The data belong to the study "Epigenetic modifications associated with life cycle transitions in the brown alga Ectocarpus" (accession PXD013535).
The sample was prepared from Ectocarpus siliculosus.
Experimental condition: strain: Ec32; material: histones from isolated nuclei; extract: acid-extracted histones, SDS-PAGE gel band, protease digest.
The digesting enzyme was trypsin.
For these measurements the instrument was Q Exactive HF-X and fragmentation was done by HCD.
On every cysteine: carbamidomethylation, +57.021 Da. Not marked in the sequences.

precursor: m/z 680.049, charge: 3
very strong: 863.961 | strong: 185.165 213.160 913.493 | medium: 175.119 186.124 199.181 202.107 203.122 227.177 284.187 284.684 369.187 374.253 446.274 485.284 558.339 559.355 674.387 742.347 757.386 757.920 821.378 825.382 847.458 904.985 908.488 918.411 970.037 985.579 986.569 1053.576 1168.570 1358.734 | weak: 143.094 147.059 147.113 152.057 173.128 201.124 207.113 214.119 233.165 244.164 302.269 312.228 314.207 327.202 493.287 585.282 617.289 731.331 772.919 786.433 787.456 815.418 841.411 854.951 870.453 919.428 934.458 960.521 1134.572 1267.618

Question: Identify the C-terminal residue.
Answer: Arginine, symbol R.

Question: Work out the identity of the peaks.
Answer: 175.119 -> y1, 446.274 -> y4, 559.355 -> y5, 674.387 -> y6, 985.579 -> y9, 493.287 -> y9^2+, 1358.734 -> y12, 757.920 -> y13^2+, 863.961 -> y15^2+, 913.493 -> y16^2+, 970.037 -> y17^2+, 213.160 -> b2, 312.228 -> b3, 1053.576 -> b9, 854.951 -> y15-H2O^2+, 904.985 -> y16-NH3^2+, 185.165 -> a2, 173.128 -> internal-LS-CO, 201.124 -> internal-LS, 369.187 -> internal-PDR, 742.347 -> internal-PDRPFE

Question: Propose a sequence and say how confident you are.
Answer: VIVPDRPFEPTIDLALSR
Estimated probability: 0.99

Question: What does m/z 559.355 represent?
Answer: Identity of m/z 559.355: y5 - the last 5 residues (LALSR), charge 1+.

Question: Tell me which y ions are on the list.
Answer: y1, y4, y5, y6, y9, y12, y13, y15, y16 and y17.

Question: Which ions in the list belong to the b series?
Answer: b2, b3 and b9.

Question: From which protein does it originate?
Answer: SGF29 C-terminal domain-containing protein (Esi_0102_0037, D7FGV9), residues 85 to 102.